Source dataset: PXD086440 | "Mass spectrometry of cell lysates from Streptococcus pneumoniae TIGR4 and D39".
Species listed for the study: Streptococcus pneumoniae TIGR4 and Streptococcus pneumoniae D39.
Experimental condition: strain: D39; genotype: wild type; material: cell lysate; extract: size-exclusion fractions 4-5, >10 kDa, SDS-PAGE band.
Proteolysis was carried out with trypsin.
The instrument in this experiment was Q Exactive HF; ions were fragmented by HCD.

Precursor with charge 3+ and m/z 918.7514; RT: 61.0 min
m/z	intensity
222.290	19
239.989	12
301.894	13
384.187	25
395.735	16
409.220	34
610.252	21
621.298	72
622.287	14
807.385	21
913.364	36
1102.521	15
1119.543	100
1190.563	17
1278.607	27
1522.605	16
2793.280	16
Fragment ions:
int(PTAN): 384.187
y(3): 409.220
b(7): 610.252
y(5): 621.298
y(7): 807.385
b(10)-H2O: 913.364
y(10)-NH3: 1102.521
y(10): 1119.543
y(11): 1190.563
Putative peptide: EGHTGGAYSAPTANYSAPTNSVPDFSR (60%); else anything else (40%)